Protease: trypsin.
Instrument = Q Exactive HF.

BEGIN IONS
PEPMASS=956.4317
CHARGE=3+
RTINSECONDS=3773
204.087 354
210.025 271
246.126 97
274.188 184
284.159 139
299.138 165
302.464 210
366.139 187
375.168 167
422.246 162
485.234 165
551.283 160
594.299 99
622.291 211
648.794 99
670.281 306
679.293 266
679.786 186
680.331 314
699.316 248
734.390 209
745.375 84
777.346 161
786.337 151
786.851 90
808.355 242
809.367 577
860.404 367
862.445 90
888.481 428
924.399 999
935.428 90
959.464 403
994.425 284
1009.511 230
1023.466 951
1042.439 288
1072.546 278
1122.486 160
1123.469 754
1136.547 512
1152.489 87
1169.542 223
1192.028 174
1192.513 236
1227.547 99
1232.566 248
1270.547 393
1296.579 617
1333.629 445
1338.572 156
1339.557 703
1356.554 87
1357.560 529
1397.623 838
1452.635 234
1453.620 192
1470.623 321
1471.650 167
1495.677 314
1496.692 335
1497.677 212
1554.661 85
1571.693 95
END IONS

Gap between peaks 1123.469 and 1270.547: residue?
Gap 147.078: phenylalanine (F), residue mass 147.068.

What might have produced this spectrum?
ADVQAHGEGQ(+0.98)EFSITC(+57.02)LVDEEEM(+15.99)KK, fairly confident

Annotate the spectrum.
ITC(+57.02) internal 375.168
y3 422.246
b5 485.234
y4 551.283
a6 594.299
b6 622.291
y10²⁺ 648.794
b13-H2O²⁺ 670.281
b13²⁺ 679.293
y5 680.331
y11²⁺ 699.316
y6-CH4SO 745.375
b15-H2O²⁺ 777.346
b15²⁺ 786.337
b8 808.355
y6 809.367
y7-CH4SO 860.404
y7 924.399
y8-CH4SO 959.464
b10 994.425
y8 1023.466
y9-CH4SO 1072.546
b11 1123.469
y9 1136.547
y20²⁺ 1192.028
y21²⁺ 1227.547
b12 1270.547
y10 1296.579
y11-CH4SO 1333.629
b13-H2O 1339.557
b13 1357.560
y11 1397.623
b14-H2O 1452.635
b14-NH3 1453.620
b14 1470.623
b15-NH3 1554.661
b15 1571.693

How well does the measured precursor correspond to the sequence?
Calculated m/z: 956.4285; error: +3.3 ppm.

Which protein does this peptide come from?
Inter-alpha-trypsin inhibitor heavy chain H1 (ITIH1, P19827), residues 525 to 549.